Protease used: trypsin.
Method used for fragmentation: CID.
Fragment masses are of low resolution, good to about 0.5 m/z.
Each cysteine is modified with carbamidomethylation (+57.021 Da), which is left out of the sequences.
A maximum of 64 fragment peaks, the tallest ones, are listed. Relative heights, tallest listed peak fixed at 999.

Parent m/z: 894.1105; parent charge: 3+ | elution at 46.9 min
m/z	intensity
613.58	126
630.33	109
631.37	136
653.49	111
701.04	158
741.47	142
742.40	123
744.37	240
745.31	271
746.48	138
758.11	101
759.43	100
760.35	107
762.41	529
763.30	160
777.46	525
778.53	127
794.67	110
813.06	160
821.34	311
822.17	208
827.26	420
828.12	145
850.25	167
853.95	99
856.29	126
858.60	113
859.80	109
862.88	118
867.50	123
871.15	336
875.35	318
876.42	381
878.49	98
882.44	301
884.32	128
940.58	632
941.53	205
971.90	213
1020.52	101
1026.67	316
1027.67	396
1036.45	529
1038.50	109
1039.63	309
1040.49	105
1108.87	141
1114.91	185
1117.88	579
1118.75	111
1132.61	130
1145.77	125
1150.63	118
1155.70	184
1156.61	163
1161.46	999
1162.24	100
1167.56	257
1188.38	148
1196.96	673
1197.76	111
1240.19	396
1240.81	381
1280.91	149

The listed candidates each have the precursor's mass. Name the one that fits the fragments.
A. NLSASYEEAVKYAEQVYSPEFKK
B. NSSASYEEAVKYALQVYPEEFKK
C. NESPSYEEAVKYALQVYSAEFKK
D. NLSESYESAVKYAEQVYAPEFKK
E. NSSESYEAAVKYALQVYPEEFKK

B, which is NSSASYEEAVKYALQVYPEEFKK.

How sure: 99%
Assignments: {"777.46": "y6", "940.58": "y7", "1039.63": "y8", "1167.56": "y9", "1280.91": "y10", "758.11": "y12^2", "971.90": "y16^2", "1036.45": "y17^2", "1117.88": "y18^2", "1161.46": "y19^2", "1196.96": "y20^2", "1240.19": "y21^2", "827.26": "y21^3", "1038.50": "b10", "701.04": "b13^2", "871.15": "b16^2", "759.43": "y6-H2O", "1150.63": "y9-NH3", "1020.52": "b10-H2O", "778.53": "y6 isotope", "941.53": "y7 isotope", "1040.49": "y8 isotope"}